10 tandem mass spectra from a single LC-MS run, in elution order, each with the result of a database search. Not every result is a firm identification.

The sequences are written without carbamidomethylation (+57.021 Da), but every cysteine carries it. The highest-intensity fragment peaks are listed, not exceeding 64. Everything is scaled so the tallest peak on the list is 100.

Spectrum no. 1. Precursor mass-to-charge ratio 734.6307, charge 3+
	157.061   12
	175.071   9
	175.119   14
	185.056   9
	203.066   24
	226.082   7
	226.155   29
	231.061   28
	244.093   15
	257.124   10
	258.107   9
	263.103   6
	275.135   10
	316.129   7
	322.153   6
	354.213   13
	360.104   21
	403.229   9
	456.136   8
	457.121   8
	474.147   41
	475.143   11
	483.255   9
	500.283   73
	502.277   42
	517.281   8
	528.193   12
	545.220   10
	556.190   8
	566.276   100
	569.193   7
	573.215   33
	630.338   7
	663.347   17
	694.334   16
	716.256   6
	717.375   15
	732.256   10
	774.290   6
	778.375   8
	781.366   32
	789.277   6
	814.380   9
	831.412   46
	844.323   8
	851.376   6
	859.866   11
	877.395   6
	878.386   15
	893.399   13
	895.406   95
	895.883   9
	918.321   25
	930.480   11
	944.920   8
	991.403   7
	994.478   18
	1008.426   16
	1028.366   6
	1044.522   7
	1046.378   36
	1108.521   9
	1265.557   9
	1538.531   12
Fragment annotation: 175.071 -> a2, 185.056 -> b2-18, 203.066 -> b2, 257.124 -> y2-18, 258.107 -> y2-17, 275.135 -> y2, 354.213 -> int. PKQ, 403.229 -> y3, 483.255 -> y4-17, 500.283 -> y4, 569.193 -> b6, 663.347 -> y5, 732.256 -> b7, 778.375 -> y6, 789.277 -> b8, 893.399 -> y7, 918.321 -> b9, 991.403 -> y8-17, 1008.426 -> y8, 1028.366 -> b10-18, 1046.378 -> b10, 1538.531 -> b14
Putative IDs:
1) SDGGDHYGEQFDDDYPKQQ isolated at M+1	99%
Order not fixed by the main ion series: S1-D2, G3-H6

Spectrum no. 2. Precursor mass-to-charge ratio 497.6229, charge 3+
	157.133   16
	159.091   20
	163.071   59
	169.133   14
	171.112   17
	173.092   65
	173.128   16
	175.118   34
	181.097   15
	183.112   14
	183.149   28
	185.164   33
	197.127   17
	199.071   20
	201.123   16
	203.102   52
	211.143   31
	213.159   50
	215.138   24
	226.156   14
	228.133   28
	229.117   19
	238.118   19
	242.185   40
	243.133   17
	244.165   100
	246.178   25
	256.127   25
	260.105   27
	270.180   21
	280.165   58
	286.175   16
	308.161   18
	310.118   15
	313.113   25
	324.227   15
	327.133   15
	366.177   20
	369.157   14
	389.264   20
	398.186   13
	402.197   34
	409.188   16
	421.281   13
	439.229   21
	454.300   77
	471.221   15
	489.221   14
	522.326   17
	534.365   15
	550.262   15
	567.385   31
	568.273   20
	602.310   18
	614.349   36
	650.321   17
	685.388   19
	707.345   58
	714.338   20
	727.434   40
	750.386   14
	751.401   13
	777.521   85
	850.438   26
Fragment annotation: 226.156 -> y2-18, 244.165 -> y2, 324.227 -> int. PLL, 389.264 -> y7^2, 402.197 -> b4, 421.281 -> int. PLLP, 454.300 -> y4, 534.365 -> int. PLLPL, 567.385 -> y5, 568.273 -> b6-18, 714.338 -> b7, 777.521 -> y7
Putative IDs:
1) N[+0.9840]GKTPSQPLLPLPK	70%
2) none of these	30%

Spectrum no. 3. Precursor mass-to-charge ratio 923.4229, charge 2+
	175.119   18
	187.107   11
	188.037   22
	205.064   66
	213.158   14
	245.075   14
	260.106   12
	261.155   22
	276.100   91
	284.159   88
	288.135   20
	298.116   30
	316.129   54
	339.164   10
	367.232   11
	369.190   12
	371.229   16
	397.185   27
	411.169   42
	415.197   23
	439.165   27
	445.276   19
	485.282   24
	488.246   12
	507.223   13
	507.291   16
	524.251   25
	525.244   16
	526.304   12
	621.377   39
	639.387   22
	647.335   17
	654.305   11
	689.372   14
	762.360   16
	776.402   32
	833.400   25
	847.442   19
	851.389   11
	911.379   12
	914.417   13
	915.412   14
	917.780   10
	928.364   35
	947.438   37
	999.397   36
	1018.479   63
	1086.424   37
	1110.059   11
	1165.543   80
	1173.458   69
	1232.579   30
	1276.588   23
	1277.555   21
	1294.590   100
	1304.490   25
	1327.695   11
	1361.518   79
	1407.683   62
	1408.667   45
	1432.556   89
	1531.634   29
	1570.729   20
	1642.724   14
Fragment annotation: none
Putative IDs: no reliable match

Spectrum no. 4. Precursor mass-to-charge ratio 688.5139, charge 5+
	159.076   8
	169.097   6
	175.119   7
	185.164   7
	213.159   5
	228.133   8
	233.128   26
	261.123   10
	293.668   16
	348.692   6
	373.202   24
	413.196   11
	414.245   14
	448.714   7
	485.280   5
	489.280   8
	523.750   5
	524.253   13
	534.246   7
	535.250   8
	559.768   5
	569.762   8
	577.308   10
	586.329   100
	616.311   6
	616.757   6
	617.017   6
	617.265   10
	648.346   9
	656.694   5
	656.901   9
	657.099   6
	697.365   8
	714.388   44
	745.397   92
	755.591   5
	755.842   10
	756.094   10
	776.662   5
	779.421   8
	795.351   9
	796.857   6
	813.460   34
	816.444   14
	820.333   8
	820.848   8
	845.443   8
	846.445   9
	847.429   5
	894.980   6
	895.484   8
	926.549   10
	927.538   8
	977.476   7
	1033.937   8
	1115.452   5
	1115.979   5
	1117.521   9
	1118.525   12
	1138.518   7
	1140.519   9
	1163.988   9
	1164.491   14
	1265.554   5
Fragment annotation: 159.076 -> b2, 175.119 -> y1, 228.133 -> a3, 373.202 -> y7^2, 414.245 -> y4, 577.308 -> y5, 648.346 -> y6, 656.694 -> y30^5, 656.901 -> y30^5+i, 657.099 -> y30^5+2i, 745.397 -> y7, 795.351 -> y21^3
Putative IDs:
1) SAPYSSGPVHAPDSTWDHNMFAEHAPAYPAAR isolated at M+1	85%
2) SAPYSSGPVHAPDSTWDHN[+0.9840]MFAEHAPAYPAAR	5%
Order not fixed by the main ion series: S1-A2, P3-A11, P12-A25, P29-A31

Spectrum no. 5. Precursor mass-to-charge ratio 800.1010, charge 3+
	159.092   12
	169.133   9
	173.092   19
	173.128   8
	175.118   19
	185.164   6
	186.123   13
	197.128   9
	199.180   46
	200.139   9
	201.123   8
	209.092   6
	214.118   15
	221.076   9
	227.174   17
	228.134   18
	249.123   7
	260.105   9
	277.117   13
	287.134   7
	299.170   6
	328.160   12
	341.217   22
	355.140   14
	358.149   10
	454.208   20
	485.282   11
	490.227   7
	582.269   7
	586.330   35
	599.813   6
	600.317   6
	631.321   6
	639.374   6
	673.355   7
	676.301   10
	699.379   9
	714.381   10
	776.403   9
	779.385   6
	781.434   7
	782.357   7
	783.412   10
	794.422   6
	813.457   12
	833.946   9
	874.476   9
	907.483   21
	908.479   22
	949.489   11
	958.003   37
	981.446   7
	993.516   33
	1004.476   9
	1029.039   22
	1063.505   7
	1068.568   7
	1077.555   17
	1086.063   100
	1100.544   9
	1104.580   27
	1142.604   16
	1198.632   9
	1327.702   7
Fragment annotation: 173.092 -> int. AT, 173.128 -> int. TV-28, 175.118 -> y1, 199.180 -> a2, 200.139 -> int. IN-28, 201.123 -> int. TV, 227.174 -> b2, 228.134 -> int. IN, 249.123 -> int. TF, 299.170 -> int. INA, 341.217 -> b3, 600.317 -> b11-17^2, 673.355 -> b12^2, 714.381 -> b7-17, 783.412 -> y13^2, 833.946 -> y14^2, 907.483 -> y15^2, 949.489 -> y16-17^2, 958.003 -> y16^2, 993.516 -> y17^2, 1029.039 -> y18^2, 1077.555 -> y19-17^2, 1086.063 -> y19^2, 1142.604 -> y20^2, 1327.702 -> b12-18
Putative IDs:
1) IINAATFTVEREEHTIGNILR isolated at M+1	99%
Order not fixed by the main ion series: V9-E12, E13-L20

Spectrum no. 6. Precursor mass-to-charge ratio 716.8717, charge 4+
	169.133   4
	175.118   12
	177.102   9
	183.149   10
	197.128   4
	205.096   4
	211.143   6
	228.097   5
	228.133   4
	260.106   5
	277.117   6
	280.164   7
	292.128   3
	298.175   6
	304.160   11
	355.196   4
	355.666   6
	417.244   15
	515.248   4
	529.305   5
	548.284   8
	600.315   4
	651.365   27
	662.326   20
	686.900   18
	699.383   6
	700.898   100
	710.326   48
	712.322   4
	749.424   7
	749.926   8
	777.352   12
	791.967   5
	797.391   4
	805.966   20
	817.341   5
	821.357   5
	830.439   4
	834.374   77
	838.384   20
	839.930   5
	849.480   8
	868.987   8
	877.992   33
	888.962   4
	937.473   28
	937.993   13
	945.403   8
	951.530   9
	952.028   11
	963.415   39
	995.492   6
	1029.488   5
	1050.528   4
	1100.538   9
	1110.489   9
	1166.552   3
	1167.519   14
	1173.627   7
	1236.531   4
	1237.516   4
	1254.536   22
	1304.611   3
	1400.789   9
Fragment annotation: 169.133 -> int. VP-28, 175.118 -> y1, 177.102 -> int. GF-28, 197.128 -> int. VP, 205.096 -> int. GF, 211.143 -> b2-17, 277.117 -> int. FE, 280.164 -> int. PIS-18, 292.128 -> int. SGF, 298.175 -> int. PIS, 304.160 -> y2, 355.196 -> int. PISG, 417.244 -> y3, 529.305 -> b9^2, 548.284 -> y4, 651.365 -> b11^2, 662.326 -> y5, 700.898 -> b12^2, 749.424 -> b13^2, 749.926 -> b13^2+i, 777.352 -> y6, 805.966 -> b14^2, 817.341 -> y7-17, 834.374 -> y7, 849.480 -> b15^2, 868.987 -> b16-18^2, 877.992 -> b16^2, 945.403 -> y8-18, 951.530 -> b17^2, 952.028 -> b17^2+i, 963.415 -> y8, 1110.489 -> y9, 1236.531 -> y11-18, 1237.516 -> y11-17, 1254.536 -> y11, 1400.789 -> b12
Putative IDs:
1) KVGYNPDK[+42.0470]IPFVPISGFEGDNMIER	60%
2) K[+42.0470]VGYNPDKIPFVPISGFEGDNMIER	20%
3) none of these	20%

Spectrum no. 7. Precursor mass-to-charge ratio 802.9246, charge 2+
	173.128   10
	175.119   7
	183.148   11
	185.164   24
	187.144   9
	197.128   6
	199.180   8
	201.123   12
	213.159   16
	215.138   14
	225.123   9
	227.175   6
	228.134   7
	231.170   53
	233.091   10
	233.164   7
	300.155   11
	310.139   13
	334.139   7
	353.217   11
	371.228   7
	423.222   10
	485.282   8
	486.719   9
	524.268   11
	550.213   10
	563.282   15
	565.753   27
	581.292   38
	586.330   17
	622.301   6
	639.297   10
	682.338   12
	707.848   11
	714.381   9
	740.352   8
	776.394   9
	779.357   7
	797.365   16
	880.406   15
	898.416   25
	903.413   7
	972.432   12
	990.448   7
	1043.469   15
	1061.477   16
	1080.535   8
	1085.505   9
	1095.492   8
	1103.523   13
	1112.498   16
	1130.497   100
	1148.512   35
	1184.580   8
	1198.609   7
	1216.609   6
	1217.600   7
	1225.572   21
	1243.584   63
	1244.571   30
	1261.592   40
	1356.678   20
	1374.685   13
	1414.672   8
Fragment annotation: 173.128 -> int. SL-28, 187.144 -> int. IT-28, 197.128 -> int. IT-18, 199.180 -> int. LL-28, 201.123 -> int. SL, 213.159 -> y2-18, 215.138 -> int. IT, 227.175 -> int. LL, 228.134 -> a3, 231.170 -> y2, 310.139 -> int. PPD, 423.222 -> int. PPDI, 524.268 -> int. PPDIT, 563.282 -> b6-18, 581.292 -> b6, 639.297 -> int. PPDITD, 682.338 -> b7, 779.357 -> b8-18, 797.365 -> b8, 880.406 -> b9-18, 898.416 -> b9, 1043.469 -> b10-18, 1061.477 -> b10, 1130.497 -> b11-18, 1148.512 -> b11, 1243.584 -> b12-18, 1261.592 -> b12, 1356.678 -> b13-18, 1374.685 -> b13
Putative IDs:
1) TGPPDITDTYSLLVL	99%
Order not fixed by the main ion series: T1-I6, V14-L15

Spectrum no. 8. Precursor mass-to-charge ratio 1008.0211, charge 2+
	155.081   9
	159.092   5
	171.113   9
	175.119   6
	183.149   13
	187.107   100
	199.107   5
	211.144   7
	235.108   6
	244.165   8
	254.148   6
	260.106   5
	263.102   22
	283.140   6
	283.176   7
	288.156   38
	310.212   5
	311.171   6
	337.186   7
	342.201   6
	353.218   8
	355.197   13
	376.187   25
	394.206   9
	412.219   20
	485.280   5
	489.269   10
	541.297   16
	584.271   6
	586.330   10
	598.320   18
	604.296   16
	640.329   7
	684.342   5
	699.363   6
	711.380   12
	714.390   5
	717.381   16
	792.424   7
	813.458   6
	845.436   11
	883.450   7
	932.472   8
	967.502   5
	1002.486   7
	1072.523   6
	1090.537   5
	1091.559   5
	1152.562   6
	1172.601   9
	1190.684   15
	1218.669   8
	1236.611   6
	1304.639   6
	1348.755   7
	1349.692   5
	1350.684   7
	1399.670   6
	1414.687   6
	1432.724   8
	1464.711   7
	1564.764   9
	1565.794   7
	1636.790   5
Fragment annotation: 155.081 -> int. GP, 171.113 -> int. IG, 187.107 -> y2, 199.107 -> int. TP, 235.108 -> a2, 254.148 -> int. PGV, 263.102 -> b2, 288.156 -> y3, 311.171 -> int. GPGV, 342.201 -> int. LLD, 355.197 -> int. PGVT, 376.187 -> b3, 489.269 -> b4, 541.297 -> y6, 598.320 -> y7, 604.296 -> b5, 699.363 -> b6-18, 717.381 -> b6, 845.436 -> b7, 932.472 -> b8, 1072.523 -> b10-18, 1090.537 -> b10, 1304.639 -> b12
Putative IDs:
1) DFLLDLQSGTVDIGPGVTPA	99%
Order not fixed by the main ion series: D1-F2, G9-T10, V11-D12, P15-V17, P19-A20

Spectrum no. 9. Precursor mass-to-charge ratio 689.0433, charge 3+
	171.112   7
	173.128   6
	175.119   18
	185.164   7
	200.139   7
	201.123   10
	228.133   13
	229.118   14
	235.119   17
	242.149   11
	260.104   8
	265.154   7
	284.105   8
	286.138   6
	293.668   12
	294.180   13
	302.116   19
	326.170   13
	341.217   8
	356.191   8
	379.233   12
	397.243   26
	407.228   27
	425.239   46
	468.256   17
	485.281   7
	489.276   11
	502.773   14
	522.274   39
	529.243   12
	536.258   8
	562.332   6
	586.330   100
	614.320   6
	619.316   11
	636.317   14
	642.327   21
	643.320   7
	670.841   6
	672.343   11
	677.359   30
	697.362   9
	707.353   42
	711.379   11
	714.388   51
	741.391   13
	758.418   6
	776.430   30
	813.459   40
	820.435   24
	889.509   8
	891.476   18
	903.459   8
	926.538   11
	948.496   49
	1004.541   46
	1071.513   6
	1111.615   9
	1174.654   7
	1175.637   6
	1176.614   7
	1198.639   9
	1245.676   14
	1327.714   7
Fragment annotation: 235.119 -> b2, 242.149 -> int. LGA, 286.138 -> int. DLG, 294.180 -> y2, 502.773 -> b9^2, 522.274 -> y4, 562.332 -> b5, 636.317 -> y5, 677.359 -> b6, 707.353 -> y6, 758.418 -> b7-18, 776.430 -> b7, 820.435 -> y7, 889.509 -> b8, 891.476 -> y8, 948.496 -> y9, 1004.541 -> b9, 1174.654 -> b11, 1176.614 -> y11, 1245.676 -> b12
Putative IDs:
1) PHTLLDVLDLGAIANPMFK	99%
Order not fixed by the main ion series: P1-H2, T3-L5, P16-M17, F18-K19

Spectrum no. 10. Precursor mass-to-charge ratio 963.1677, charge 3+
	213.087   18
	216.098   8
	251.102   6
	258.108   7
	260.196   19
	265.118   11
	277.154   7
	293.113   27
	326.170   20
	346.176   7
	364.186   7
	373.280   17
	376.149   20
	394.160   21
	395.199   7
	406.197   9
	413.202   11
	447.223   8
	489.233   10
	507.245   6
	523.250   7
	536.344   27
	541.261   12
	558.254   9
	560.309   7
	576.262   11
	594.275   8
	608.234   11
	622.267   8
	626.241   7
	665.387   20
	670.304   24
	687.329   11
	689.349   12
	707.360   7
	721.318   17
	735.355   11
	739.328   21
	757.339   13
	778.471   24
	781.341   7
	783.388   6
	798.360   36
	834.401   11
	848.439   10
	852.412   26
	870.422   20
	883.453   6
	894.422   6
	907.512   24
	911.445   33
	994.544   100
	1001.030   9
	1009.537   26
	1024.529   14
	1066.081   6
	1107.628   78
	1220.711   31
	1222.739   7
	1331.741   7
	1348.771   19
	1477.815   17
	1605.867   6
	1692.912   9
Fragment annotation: 213.087 -> int. PD, 216.098 -> int. SQ, 251.102 -> int. SY, 258.108 -> int. QE, 260.196 -> y2, 265.118 -> a2, 277.154 -> int. YL, 293.113 -> b2, 326.170 -> int. LPD, 346.176 -> int. LSY-18, 364.186 -> int. LSY, 373.280 -> y3, 376.149 -> b3-18, 394.160 -> b3, 406.197 -> int. EYL, 413.202 -> int. PDLS, 489.233 -> b4-18, 507.245 -> b4, 536.344 -> y4, 541.261 -> int. PDLSQ, 576.262 -> b5-18, 594.275 -> b5, 665.387 -> y5, 670.304 -> int. PDLSQE, 739.328 -> b6-18, 757.339 -> b6, 852.412 -> b7-18, 870.422 -> b7, 907.512 -> y7, 994.544 -> y8, 1001.030 -> y17-17^2, 1009.537 -> y17^2, 1066.081 -> y18^2, 1107.628 -> y9, 1220.711 -> y10, 1331.741 -> y11-17, 1348.771 -> y11, 1477.815 -> y12, 1605.867 -> y13, 1692.912 -> y14
Putative IDs:
1) YETLSYLPDLSQEQLLSE[+14.0157]VEYLLK	35%
2) YETLSYLPDLSQEQLLSEVE[+14.0157]YLLK	25%
3) none of these	40%

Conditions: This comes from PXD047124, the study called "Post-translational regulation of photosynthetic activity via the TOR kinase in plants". Material from Nicotiana benthamiana was analysed. Sample conditions: material: leaf; treatment: AZD-8055 (TOR inhibitor); dose: 10 µM. Digestion of the proteins employed trypsin. MS/MS on Q Exactive, fragmentation by HCD.